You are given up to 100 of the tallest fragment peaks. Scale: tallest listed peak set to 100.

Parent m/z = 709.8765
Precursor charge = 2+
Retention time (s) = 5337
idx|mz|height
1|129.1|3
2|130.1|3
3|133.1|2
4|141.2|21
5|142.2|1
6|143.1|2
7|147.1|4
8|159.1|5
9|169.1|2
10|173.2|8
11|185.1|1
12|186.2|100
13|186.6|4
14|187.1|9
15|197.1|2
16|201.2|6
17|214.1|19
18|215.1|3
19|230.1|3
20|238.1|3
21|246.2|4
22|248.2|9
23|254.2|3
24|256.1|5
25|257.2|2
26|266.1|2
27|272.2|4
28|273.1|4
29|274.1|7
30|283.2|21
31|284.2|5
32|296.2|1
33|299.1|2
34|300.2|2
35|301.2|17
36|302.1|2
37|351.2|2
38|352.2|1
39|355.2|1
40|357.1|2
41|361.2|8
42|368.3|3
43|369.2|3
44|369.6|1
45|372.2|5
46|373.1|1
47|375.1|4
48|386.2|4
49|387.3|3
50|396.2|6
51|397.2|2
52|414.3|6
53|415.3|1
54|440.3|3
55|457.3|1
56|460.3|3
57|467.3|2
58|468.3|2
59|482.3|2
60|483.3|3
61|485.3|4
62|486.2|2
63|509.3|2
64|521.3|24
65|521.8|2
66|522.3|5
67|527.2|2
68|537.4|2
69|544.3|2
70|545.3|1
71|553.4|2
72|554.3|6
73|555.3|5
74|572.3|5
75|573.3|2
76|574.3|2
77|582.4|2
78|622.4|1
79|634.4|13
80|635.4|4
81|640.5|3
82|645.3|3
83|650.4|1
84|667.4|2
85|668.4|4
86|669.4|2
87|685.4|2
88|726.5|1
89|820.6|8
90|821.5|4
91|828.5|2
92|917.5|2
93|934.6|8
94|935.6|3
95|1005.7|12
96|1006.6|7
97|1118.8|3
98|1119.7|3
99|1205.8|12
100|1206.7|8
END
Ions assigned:
y1 +K: 147.1
y2 +T: 248.2
y3 +L: 361.2
y4 +C(+57.02): 521.3
y5 +L: 634.4
y6 +W: 820.6
y7 +N: 934.6
y8 +A: 1005.7
y9 +L: 1118.8
y10 +S: 1205.8
b2 +(+57.02)-GV: 214.1
b3 +S: 301.2
b4 +L: 414.3
b5 +A: 485.3
y1-H2O: 129.1
y2-H2O: 230.1
b3-H2O: 283.2
b4-H2O: 396.2
a2: 186.2
a3: 273.1
a4: 386.2
Imm-W: 159.1
b4 isotope: 415.3
b5 isotope: 486.2
y5 isotope: 635.4
y6 isotope: 821.5
y7 isotope: 935.6
y8 isotope: 1006.6
y10 isotope: 1206.7
Call: (+57.02)-GVSLANWLC(+57.02)LTK, toss-up

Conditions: Peptides were produced with trypsin as the protease. Ions fragmented via HCD. Fragments were measured at unit resolution, so match them within 0.5 m/z.